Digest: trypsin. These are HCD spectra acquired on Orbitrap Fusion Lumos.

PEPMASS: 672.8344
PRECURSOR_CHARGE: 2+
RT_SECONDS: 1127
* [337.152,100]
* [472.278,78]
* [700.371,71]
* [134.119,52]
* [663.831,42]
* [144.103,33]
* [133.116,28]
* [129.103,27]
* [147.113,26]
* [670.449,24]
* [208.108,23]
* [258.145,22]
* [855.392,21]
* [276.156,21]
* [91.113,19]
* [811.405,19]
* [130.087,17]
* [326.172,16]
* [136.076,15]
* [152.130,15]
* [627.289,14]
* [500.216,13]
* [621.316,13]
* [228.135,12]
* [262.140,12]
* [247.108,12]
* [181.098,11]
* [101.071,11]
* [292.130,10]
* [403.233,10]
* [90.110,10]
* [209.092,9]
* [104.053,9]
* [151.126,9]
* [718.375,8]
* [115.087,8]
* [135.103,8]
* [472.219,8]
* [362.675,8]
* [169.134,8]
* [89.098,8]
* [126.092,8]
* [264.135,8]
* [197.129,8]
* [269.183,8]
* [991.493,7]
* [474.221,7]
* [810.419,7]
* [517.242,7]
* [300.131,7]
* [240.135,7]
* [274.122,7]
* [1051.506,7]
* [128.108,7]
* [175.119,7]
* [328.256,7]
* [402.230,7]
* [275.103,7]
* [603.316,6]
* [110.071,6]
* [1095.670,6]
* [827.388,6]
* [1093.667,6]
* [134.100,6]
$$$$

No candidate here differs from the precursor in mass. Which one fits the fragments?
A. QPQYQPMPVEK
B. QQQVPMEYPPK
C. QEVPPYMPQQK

Answer: A
Number of matched b and y ions: 7 for A, 1 for B and 2 for C.

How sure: confident
Annotation: {"101.071": "a1", "104.053": "immonium M", "129.103": "y1-H2O", "130.087": "y1-NH3", "136.076": "immonium Y", "147.113": "y1", "169.134": "internal PV-CO", "197.129": "internal PV", "208.108": "b2-H2O", "209.092": "b2-NH3", "258.145": "y2-H2O", "264.135": "internal QY-CO", "276.156": "y2", "292.130": "internal QY", "326.172": "internal PVE", "337.152": "b3-NH3", "472.278": "y4", "500.216": "b4-NH3", "517.242": "b4", "603.316": "y5", "627.289": "b5-H2O", "663.831": "prec-H2O++", "700.371": "y6", "810.419": "y7-H2O", "811.405": "y7-NH3", "855.392": "b7-H2O", "991.493": "y8", "1051.506": "b9-H2O"}